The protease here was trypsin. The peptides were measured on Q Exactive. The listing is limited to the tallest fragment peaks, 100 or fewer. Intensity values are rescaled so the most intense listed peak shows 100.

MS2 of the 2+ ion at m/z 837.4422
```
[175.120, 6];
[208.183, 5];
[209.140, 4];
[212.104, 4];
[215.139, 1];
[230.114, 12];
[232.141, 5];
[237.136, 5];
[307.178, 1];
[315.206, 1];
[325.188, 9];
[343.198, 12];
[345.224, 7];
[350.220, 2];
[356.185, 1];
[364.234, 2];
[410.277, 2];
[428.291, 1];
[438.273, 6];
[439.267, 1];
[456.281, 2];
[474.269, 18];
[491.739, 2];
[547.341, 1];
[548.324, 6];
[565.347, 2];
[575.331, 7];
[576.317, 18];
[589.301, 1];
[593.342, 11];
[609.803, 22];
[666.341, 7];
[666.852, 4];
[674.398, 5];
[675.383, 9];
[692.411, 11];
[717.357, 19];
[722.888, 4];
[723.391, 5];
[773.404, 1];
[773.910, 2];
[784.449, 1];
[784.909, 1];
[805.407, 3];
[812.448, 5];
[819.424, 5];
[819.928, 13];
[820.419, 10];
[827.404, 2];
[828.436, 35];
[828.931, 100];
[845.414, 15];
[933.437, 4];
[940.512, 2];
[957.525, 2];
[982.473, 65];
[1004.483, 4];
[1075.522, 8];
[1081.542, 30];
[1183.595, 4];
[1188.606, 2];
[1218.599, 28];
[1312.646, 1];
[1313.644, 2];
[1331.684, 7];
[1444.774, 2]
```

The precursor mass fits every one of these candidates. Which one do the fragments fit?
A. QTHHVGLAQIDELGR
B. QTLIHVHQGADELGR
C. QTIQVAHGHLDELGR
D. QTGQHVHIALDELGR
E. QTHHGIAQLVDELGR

Selected: B, QTLIHVHQGADELGR. The matched b and y ions number 9 for A, 23 for B, 12 for C, 9 for D and 9 for E.

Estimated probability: 0.99
Explained peaks: 175.120: y1+, 209.140: int HV-CO, 212.104: b2-H2O+, 215.139: int TL, 230.114: b2+, 232.141: y2+, 237.136: int HV, 315.206: a3+, 325.188: b3-H2O+, 343.198: b3+, 345.224: y3+, 350.220: int IHV, 364.234: int LIH, 428.291: a4+, 438.273: b4-H2O+, 456.281: b4+, 474.269: y4+, 491.739: y9++, 565.347: a5+, 575.331: b5-H2O+, 576.317: b5-NH3+, 589.301: y5+, 593.342: b5+, 609.803: y11++, 666.341: y12++, 674.398: b6-H2O+, 675.383: b6-NH3+, 692.411: b6+, 717.357: y7+, 722.888: y13++, 723.391: y13++ M+1, 773.404: y14++, 773.910: y14++ M+1, 812.448: b7-NH3+, 827.404: y8-H2O+, 828.436: p-H2O++, 828.931: p-NH3++, 845.414: y8+, 940.512: b8-NH3+, 957.525: b8+, 982.473: y9+, 1081.542: y10+, 1183.595: b11-NH3+, 1218.599: y11+, 1331.684: y12+, 1444.774: y13+